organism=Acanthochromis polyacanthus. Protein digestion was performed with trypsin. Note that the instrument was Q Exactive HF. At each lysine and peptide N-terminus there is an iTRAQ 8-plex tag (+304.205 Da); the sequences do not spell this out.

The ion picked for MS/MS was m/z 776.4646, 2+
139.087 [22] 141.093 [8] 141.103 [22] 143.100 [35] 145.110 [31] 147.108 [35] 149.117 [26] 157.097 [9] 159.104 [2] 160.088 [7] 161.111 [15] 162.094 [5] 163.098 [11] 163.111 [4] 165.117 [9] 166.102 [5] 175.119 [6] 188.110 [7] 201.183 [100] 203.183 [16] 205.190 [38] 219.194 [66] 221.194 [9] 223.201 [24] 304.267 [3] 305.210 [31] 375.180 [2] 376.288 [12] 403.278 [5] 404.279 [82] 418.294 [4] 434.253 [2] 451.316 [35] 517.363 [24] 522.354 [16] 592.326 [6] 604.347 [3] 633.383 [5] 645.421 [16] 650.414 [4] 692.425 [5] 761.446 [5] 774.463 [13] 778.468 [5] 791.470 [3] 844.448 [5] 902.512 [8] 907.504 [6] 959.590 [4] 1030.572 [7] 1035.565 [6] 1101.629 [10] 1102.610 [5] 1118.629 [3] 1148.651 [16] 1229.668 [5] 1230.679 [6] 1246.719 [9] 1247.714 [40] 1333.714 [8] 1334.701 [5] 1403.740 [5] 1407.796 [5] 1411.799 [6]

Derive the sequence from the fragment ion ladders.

Since the precursor at m/z 776.4646 has charge 2+, its neutral mass is 1550.915 Da.

y series, C-terminal end first, starting from the mass of water plus a proton (19.018):
y1 451.316: +432.298 = K(+304.21)
y2 522.354: +71.038 = A
y3 650.414: +128.060 = Q
y4 778.468: +128.054 = Q
y5 907.504: +129.036 = E
y6 1035.565: +128.061 = Q
y7 1148.651: +113.086 = L/I
Last y ion to whole peptide (MH+): 403.27 = V with the terminal +304.21

We read the b series from the N-terminus, starting from a proton (1.007):
b1 404.279: +403.272 = V with the terminal +304.21
b2 517.363: +113.084 = L/I
b3 645.421: +128.058 = Q
b4 774.463: +129.042 = E
b5 902.512: +128.049 = Q
b6 1030.572: +128.060 = Q
Subtract the last b ion from the whole peptide (MH+, less water): 503.34 = perhaps A + K(+304.21) (order unknown)

Calculated mass 1550.924 Da; matched peptide VLQEQQAK. The ladders do not distinguish L from I.

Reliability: 0.99
Peak identities: y1 +K = 451.316, y2 +A = 522.354, y3 +Q = 650.414, y4 +Q = 778.468, y5 +E = 907.504, y6 +Q = 1035.565, y7 +L = 1148.651, b1 +V = 404.279, b2 +L = 517.363, b3 +Q = 645.421, b4 +E = 774.463, b5 +Q = 902.512, b6 +Q = 1030.572, y3-17 = 633.383, y4-17 = 761.446, a1 = 376.288, whole tag = 305.210